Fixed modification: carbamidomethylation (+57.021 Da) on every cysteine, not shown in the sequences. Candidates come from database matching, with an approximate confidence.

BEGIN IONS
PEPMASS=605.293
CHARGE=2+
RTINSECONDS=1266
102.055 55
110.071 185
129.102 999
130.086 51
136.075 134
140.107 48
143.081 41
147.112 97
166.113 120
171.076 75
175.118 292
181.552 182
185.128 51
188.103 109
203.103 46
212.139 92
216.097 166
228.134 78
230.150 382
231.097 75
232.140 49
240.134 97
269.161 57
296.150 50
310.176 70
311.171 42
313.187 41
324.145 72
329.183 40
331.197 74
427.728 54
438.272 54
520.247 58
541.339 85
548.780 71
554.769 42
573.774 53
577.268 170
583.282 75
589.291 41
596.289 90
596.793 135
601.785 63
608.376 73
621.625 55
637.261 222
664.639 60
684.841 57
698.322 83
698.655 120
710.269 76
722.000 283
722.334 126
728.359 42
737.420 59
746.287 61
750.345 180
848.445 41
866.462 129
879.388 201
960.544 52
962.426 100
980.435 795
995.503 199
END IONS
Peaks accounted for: y_1 +R = 175.12, y_5 = 637.26, y_6 +I = 750.35, y_7 +E = 879.39, y_8 +T = 980.44, y_9++ +K = 554.77, b_2 +TK = 230.15, b_3 +T = 331.20, y_8-H2O = 962.43, b_2-H2O = 212.14, b_3-H2O = 313.19, prec-H2O++ = 596.29, imm(E) = 102.06
Putative IDs:
1. TKTEISEMN(+0.98)R | highly likely
Molecular formula: C48H84N14O20S
Monoisotopic mass: 1208.5707 Da
Explained intensity: 33%
Bonds covered: 6 of 9
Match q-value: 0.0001
From protein: Keratin, type II cytoskeletal 8 (KRT8, P05787)
Organism: Homo sapiens
Observed mass: 1208.571 Da
Stretches of unproven order: S6-N9

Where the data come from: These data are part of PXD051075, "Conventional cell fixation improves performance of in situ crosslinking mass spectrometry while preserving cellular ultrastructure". Species listed for the study: Escherichia coli and Homo sapiens. Experimental condition: strain: A549; material: cells; treatment: 4% formaldehyde fixation; dose: 1 mM labeling reagent; time: 30 min labeling; medium: Ham's F-12K with 10% FBS. Digestion of the proteins employed trypsin. These are HCD spectra acquired on Orbitrap Eclipse.